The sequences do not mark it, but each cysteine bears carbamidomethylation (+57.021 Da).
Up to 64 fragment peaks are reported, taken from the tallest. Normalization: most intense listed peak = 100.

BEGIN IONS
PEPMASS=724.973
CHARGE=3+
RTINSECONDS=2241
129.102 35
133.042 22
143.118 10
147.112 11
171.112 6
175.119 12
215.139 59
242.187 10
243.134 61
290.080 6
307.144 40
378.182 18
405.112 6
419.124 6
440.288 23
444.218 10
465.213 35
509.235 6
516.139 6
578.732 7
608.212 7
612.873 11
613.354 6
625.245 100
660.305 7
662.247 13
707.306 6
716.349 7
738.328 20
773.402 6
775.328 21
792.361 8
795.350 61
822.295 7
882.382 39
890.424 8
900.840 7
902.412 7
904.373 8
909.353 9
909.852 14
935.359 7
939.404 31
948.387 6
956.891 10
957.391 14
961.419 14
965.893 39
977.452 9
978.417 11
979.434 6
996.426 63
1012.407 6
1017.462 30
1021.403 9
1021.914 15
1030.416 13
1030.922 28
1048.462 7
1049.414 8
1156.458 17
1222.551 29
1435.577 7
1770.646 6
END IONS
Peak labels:
| m/z | ion |
|---|---|
| 147.11 | y1 +K |
| 307.14 | y2 +C |
| 378.18 | y3 +A |
| 465.21 | y4 +S |
| 625.25 | y5 +C |
| 738.33 | y6 +I |
| 795.35 | y7 +G |
| 882.38 | y8 +S |
| 939.40 | y9 +G |
| 996.43 | y10 +G |
| 1156.46 | y11 +C |
| 578.73 | y11(2+) |
| 909.35 | y16(2+) |
| 965.89 | y17(2+) +L |
| 1030.42 | y18(2+) +E |
| 243.13 | b2 +IE |
| 613.35 | b5 +LKE |
| 1017.46 | b8 +CED |
| 509.24 | b8(2+) |
| 1435.58 | b13 |
| 129.10 | y1-H2O |
| 608.21 | y5-NH3 |
| 978.42 | y10-H2O |
| 900.84 | y16-NH3(2+) |
| 956.89 | y17-H2O(2+) |
| 1021.40 | y18-H2O(2+) |
| 215.14 | a2 |
| 143.12 | internal GI-CO |
| 171.11 | internal GI |
| 242.19 | internal LK |
| 290.08 | internal EC |
| 405.11 | internal CED |
| 419.12 | internal ECE |
| 133.04 | imm. C(cam) |
| 909.85 | y16(2+) 13C |
| 957.39 | y17-H2O(2+) 13C |
| 1030.92 | y18(2+) 13C |
Interpretation: IELKECEDCGGSGICSACK (0.99)
Modifications: only the fixed ones | Molecular formula: C84H141N25O34S4 | Intensity explained: 76% | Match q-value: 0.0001 | Neutral mass: 2171.897 Da

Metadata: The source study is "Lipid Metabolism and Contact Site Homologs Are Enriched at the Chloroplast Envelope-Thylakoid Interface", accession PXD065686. In terms of species, the sample is from Lathyrus oleraceus. Conditions of this sample: material: chloroplast membrane fraction; extract: sucrose gradient membrane fraction, in-gel tryptic digest. Digest: trypsin. Spectra were acquired on Orbitrap Eclipse.